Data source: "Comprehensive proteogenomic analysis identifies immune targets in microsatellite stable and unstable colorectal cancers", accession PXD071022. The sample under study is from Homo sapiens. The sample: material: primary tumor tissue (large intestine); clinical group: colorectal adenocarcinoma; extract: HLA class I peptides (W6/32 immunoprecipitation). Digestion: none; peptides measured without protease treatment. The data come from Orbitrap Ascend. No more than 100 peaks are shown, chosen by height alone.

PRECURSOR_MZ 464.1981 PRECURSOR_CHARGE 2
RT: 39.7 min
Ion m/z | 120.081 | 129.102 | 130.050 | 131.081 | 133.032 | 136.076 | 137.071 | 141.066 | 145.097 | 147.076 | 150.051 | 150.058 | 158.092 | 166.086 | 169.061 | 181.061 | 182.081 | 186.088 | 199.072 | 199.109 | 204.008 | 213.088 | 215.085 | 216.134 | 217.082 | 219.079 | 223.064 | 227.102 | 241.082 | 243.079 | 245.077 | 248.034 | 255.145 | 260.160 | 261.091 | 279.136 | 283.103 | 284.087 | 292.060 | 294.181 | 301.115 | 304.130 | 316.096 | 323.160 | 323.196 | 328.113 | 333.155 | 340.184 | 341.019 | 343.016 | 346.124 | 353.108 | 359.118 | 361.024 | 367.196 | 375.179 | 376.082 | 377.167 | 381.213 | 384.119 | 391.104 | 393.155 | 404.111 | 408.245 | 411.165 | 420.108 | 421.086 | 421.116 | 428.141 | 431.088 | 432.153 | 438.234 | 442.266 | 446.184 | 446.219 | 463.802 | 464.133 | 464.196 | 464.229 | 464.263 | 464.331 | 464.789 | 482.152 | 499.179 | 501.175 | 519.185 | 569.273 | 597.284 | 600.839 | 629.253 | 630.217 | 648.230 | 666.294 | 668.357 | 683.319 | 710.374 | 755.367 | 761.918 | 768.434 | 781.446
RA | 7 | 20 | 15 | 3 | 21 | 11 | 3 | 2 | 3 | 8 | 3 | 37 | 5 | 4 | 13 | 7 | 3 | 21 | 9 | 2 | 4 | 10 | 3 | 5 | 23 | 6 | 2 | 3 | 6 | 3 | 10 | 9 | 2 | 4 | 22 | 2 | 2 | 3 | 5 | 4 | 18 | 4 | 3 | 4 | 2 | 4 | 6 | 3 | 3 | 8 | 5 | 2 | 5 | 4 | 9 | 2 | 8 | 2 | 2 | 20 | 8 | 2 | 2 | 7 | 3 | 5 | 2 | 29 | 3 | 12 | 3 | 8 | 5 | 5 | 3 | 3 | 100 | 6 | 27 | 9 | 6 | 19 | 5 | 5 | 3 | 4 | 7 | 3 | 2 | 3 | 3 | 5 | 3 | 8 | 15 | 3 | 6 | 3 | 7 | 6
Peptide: DENMGSKF
Estimated probability: 0.90
Modifications: none
Elemental formula: C38H58N10O15S
Calculated mass: 926.3804 Da
Cleavages seen: 6 of 7
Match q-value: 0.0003
Protein match: CCAAT/enhancer-binding protein zeta (CEBPZ, Q03701)
Location: 987-994
Organism: Homo sapiens
Observed mass: 926.382 Da
Annotation: a2 217.082 | y6 683.319 | b2 245.077 | y4 438.234 | immonium F 120.081 | y5 569.273 | y6-18^2 333.155 | precursor^2 464.196 | b3 359.118 | y1 166.086 | y2 294.181 | y6-17 666.294 | y3 381.213